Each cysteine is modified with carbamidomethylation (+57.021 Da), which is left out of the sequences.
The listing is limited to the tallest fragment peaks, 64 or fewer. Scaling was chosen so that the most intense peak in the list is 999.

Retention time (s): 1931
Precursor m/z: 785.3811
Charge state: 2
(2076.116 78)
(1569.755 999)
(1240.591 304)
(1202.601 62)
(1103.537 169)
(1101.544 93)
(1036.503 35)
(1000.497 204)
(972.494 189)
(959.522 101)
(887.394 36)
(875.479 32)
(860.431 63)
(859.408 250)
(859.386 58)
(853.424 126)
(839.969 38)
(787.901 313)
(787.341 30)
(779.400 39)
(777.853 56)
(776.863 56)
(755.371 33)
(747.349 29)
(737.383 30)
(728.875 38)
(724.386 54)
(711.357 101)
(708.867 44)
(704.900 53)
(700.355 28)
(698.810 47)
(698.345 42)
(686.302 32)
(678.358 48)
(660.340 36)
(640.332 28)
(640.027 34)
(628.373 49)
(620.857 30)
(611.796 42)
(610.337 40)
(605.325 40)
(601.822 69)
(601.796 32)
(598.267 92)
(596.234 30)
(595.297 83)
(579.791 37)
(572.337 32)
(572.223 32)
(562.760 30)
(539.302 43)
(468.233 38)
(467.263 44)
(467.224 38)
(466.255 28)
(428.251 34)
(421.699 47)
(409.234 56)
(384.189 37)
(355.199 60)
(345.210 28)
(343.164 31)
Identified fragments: y3 at 409.234, y7-NH3++ at 421.699, y4 at 466.255, b4 at 467.224, y5 at 595.297, b5 at 598.267, y10-H2O++ at 611.796, b6 at 711.357, p-NH3++ at 776.863, y7 at 859.408, y8 at 972.494, y9 at 1103.537, y10 at 1240.591, p at 1569.755
Rank 1: DTIHMIYTEGHPR
Reliability: firm
PTMs: none; Elemental formula: C68H104N20O21S; Calculated mass: 1568.7406 Da; Precursor error: +4.5 ppm; Backbone bonds with an ion: 7 of 12; Measured neutral mass: 1568.748 Da

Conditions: Origin (species): Adineta vaga. The sample: material: whole animal soluble protein extract. Protein cleavage by trypsin. Instrument = timsTOF Pro.